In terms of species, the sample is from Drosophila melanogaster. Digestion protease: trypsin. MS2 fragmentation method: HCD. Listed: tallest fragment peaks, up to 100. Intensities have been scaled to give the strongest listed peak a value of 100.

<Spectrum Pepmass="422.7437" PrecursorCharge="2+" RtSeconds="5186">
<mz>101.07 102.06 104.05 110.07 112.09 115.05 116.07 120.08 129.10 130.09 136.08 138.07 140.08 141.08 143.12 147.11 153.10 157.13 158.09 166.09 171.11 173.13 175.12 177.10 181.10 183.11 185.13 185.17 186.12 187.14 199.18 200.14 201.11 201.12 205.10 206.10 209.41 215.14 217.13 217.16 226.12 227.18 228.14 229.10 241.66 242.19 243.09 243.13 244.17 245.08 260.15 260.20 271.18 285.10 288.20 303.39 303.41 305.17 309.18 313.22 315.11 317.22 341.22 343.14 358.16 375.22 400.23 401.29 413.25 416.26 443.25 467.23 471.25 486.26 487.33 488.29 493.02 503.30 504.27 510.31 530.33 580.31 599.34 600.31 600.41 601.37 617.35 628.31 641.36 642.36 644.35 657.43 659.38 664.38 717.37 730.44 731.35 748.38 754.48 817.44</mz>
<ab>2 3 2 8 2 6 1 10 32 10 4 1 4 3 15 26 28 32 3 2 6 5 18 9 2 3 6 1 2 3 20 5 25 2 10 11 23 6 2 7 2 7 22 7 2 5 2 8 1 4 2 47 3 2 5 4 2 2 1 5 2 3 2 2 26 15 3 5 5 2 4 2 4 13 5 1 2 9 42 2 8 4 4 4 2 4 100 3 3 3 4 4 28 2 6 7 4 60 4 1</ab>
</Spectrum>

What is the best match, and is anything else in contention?
GGLIEDLK
How sure: firm

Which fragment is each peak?
ion	m/z
y(1)	147.11
y(2)	260.20
y(3)	375.22
y(4)	504.27
y(5)	617.35
y(5)^2+	309.18
y(6)	730.44
b(2)	115.05
b(3)	228.14
b(4)	341.22
y(1)-H2O	129.10
y(1)-NH3	130.09
y(2)-H2O	242.19
y(4)-H2O	486.26
y(5)-H2O	599.34
a(3)	200.14
a(4)	313.22
internal-IED	358.16
internal-LIED	471.25
immonium E	102.06

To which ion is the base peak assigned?
The m/z 617.35 peak is y(5), meaning the last 5 residues (IEDLK), charge 1+.

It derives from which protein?
Aspartate aminotransferase (Got2-RA, H5V866), residues 194 to 201; it is shared, with other genes numbering 1.

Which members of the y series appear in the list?
y1, y2, y3, y4, y5 and y6.